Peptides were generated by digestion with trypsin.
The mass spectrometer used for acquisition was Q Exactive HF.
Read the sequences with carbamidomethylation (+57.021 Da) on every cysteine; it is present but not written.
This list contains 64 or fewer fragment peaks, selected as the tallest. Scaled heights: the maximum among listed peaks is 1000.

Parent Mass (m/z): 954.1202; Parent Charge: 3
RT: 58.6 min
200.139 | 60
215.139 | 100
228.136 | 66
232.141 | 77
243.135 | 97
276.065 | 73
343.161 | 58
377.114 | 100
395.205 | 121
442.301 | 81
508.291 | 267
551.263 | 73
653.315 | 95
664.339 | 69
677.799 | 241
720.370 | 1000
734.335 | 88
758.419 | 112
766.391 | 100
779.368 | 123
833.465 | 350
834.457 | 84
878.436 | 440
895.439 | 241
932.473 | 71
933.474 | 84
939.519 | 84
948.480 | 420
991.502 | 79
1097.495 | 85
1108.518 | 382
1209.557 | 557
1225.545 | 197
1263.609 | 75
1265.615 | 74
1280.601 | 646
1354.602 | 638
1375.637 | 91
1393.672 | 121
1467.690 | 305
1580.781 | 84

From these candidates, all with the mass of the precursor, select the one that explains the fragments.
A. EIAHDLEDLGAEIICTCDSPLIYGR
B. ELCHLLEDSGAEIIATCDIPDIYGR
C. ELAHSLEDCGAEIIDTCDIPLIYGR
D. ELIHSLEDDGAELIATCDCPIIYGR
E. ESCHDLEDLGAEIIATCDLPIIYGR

B, namely ELCHLLEDSGAEIIATCDIPDIYGR. b and y ions matched to peaks: 4 for A, 21 for B, 4 for C, 4 for D and 4 for E.

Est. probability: 98%
Matched peaks:
* 720.370 = y6
* 1280.601 = y11
* 1354.602 = b12
* 1209.557 = y10
* 948.480 = y8
* 1108.518 = y9
* 833.465 = y7
* 1467.690 = b13
* 508.291 = y4
* 895.439 = b7
* 677.799 = b12++
* 1225.545 = b11
* 395.205 = y3
* 1393.672 = y12
* 215.139 = a2
* 766.391 = b6
* 377.114 = internal-TCD
* 243.135 = b2
* 653.315 = b5
* 734.335 = b13++
* 1097.495 = b9
* 1580.781 = b14
* 232.141 = y2
* 276.065 = internal-CD